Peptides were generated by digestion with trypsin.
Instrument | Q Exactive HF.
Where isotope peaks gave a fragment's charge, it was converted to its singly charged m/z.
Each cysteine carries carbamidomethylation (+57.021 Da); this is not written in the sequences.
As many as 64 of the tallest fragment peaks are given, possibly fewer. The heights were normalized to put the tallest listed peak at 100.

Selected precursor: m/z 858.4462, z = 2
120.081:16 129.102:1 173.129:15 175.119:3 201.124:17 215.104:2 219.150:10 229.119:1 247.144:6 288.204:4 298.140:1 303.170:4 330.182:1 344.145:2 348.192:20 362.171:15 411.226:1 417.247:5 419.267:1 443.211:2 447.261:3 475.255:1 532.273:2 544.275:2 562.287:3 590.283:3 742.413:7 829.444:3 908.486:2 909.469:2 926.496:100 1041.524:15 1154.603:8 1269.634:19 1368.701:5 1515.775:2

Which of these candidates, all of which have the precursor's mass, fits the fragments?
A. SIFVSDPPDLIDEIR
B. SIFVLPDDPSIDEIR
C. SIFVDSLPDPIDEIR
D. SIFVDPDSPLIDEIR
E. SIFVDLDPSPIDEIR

Candidate E, SIFVDLDPSPIDEIR.

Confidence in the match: 99%
Marked peaks: immonium F (120.081); a2 (173.129); y1 (175.119); b2 (201.124); int. VD (215.104); int. FV-CO (219.150); int. DL (229.119); int. FV (247.144); y2 (288.204); b3-H2O (330.182); int. DLD (344.145); b3 (348.192); int. FVD (362.171); y3 (417.247); a4 (419.267); int. VDLD (443.211); b4 (447.261); int. IFVD (475.255); y4 (532.273); b5-H2O (544.275); b5 (562.287); y6 (742.413); y7 (829.444); y8-H2O (908.486); y8-NH3 (909.469); y8 (926.496); y9 (1041.524); y10 (1154.603); y11 (1269.634); y12 (1368.701); y13 (1515.775)